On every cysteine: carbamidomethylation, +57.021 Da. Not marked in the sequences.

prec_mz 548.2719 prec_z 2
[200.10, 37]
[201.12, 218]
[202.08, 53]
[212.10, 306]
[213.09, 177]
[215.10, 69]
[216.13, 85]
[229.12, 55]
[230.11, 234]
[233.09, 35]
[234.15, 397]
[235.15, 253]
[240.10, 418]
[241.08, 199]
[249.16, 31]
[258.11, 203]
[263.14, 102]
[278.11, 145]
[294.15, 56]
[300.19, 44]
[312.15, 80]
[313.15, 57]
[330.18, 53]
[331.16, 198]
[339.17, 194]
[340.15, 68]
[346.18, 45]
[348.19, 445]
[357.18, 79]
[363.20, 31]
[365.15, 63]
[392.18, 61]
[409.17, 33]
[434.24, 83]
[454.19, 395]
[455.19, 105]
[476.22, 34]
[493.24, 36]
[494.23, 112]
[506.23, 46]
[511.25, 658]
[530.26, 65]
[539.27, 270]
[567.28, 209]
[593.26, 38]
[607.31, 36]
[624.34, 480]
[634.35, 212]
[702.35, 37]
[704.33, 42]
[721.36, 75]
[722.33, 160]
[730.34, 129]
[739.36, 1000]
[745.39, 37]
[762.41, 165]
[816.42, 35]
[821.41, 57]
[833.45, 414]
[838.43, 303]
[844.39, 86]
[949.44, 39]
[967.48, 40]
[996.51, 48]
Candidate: QEVDLYNSK 99%
Elemental formula: C47H74N12O18
Precursor error: +4.4 ppm
Cleavages seen: 7 of 8
Fragment matches: 234.15 y_2, 348.19 y_3, 511.25 y_4, 624.34 y_5, 739.36 y_6, 838.43 y_7, 967.48 y_8, 258.11 b_2, 357.18 b_3, 216.13 y_2-H2O, 330.18 y_3-H2O, 331.16 y_3-NH3, 493.24 y_4-H2O, 494.23 y_4-NH3, 607.31 y_5-NH3, 721.36 y_6-H2O, 722.33 y_6-NH3, 821.41 y_7-NH3, 240.10 b_2-H2O, 241.08 b_2-NH3, 339.17 b_3-H2O, 340.15 b_3-NH3, 454.19 b_4-H2O, 567.28 b_5-H2O, 730.34 b_6-H2O, 844.39 b_7-H2O, 230.11 a_2, 539.27 precursor-H2O 2+, 201.12 internal EV-CO, 202.08 internal NS, 215.10 internal VD, 229.12 internal EV, 278.11 internal YN, 365.15 internal YNS, 392.18 internal DLY, 506.23 internal DLYN
Another precursor seems to contribute: VYAQSIATSR (2+, m/z 548.30): 263.14 b_2, 363.20 y_3, 434.24 y_4, 634.35 y_6, 762.41 y_7, 833.45 y_8, 996.51 y_9

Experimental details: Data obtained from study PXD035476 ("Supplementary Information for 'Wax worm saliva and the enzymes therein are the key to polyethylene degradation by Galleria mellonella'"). Organism of origin: Galleria mellonella. Recorded for this sample: material: saliva; time: larva; medium: beeswax. The peptides come from proteins digested with trypsin. Source instrument: Q Exactive HF.